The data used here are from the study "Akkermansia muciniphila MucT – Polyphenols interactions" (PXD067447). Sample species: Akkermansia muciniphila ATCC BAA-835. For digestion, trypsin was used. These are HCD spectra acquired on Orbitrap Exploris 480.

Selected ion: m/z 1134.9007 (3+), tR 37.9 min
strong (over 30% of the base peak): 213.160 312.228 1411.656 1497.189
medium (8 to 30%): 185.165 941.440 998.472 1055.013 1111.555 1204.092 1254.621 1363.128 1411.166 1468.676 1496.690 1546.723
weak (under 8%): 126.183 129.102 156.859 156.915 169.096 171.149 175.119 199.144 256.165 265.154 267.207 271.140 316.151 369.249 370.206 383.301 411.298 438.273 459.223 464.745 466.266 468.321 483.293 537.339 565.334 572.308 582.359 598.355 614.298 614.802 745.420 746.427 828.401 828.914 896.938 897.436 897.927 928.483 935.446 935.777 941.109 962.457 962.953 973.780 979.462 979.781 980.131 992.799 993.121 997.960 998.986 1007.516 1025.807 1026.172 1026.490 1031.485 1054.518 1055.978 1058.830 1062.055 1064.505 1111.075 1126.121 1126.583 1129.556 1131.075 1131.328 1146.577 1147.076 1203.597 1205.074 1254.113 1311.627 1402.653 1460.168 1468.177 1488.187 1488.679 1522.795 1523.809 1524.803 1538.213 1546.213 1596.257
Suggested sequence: VLVVGNPCNTNALIAMHNASGVPSDRFFAMTR
ID confidence: confident
Mods: none
Formula: C147H236N44O43S3
Calculated mass: 3401.6795 Da
Mass error: +0.2 ppm
Share of listed intensity explained: 40%
Cleavages seen: 17 of 31
Protein: Malate dehydrogenase (mdh, B2UKY5)
Location: 126-157
Taxon: Akkermansia muciniphila
Precursor neutral mass: 3401.680 Da
Residues the ladder does not order: V1-L2, P7-N9, N18-V22, P23-D25, R26-T31
Annotation: 175.119 y1, 928.483 y7, 464.745 y7²⁺, 614.298 y10²⁺, 828.401 y15²⁺, 896.938 y16²⁺, 962.457 y17²⁺, 997.960 y18²⁺, 1054.518 y19²⁺, 1111.075 y20²⁺, 1146.577 y21²⁺, 1203.597 y22²⁺, 1254.113 y23²⁺, 1411.166 y26²⁺, 1468.177 y27²⁺, 1496.690 y28²⁺, 1546.213 y29²⁺, 213.160 b2, 312.228 b3, 411.298 b4, 468.321 b5, 582.359 b6, 1111.555 b11, 1026.490 y8-NH3, 1402.653 y26-NH3²⁺, 1488.187 y28-NH3²⁺, 565.334 b6-NH3, 185.165 a2, 383.301 a4, 256.165 internal VVG, 271.140 internal VGN, 369.249 internal LVVG, 370.206 internal VVGN, 614.802 y10²⁺ iso1, 897.436 y16²⁺ iso1, 962.953 y17²⁺ iso1, 1055.013 y19²⁺ iso1, 1147.076 y21²⁺ iso1, 1204.092 y22²⁺ iso1, 1488.679 y28-NH3²⁺ iso1